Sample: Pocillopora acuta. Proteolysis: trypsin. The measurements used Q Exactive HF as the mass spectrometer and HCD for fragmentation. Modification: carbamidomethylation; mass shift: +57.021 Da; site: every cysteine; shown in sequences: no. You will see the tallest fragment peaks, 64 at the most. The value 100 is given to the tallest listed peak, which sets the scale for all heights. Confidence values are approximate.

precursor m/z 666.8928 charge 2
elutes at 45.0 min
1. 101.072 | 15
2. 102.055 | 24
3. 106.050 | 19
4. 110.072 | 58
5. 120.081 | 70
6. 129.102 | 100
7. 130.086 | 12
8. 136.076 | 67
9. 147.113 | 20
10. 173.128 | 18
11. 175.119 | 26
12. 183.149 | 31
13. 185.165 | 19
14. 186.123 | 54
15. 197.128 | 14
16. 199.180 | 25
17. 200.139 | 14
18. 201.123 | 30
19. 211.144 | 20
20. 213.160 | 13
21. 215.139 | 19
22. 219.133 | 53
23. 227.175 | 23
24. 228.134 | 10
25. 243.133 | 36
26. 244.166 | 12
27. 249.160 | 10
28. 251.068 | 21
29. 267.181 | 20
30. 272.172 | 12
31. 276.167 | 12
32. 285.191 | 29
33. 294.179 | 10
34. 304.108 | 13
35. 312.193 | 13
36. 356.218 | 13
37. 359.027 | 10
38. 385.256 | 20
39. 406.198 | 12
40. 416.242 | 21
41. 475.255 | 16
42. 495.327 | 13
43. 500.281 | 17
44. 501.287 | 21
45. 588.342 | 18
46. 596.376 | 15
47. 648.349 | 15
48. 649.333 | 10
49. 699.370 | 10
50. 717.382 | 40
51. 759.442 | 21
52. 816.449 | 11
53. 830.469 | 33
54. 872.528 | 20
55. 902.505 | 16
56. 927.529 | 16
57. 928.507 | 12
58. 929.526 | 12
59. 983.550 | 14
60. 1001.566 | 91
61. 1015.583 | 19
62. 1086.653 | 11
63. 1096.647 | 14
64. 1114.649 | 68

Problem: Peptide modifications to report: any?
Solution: None to report.

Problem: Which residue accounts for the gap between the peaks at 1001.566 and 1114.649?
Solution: The separation is 113.083, consistent with leucine or isoleucine (L/I) at residue mass 113.084.

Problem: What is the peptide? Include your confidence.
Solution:
1. GKVPLTYLELLS (99%)

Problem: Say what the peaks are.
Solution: Imm-E (102.055), y(1) (106.050), Imm-Y (136.076), b(2) (186.123), y(2)-H2O (201.123), y(2) (219.133), b(3)-H2O (267.181), b(3) (285.191), int PLT-H2O (294.179), int PLT (312.193), int LEL (356.218), int YLE (406.198), int PLTY (475.255), b(5) (495.327), b(9)^2 (501.287), int PLTYL (588.342), b(6) (596.376), int PLTYLE (717.382), b(7) (759.442), b(8) (872.528), b(9)-H2O (983.550), b(9) (1001.566), a(10) (1086.653), b(10)-H2O (1096.647), b(10) (1114.649)

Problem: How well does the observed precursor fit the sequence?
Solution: We calculate m/z 666.8923, so the error is +0.7 ppm.

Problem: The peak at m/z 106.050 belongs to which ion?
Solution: The peak at m/z 106.050 is assigned to y(1), which represents the last residue (S), charge 1+.

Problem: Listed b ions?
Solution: b2, b3, b5, b6, b7, b8, b9 and b10.

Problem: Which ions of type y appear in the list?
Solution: y1 and y2.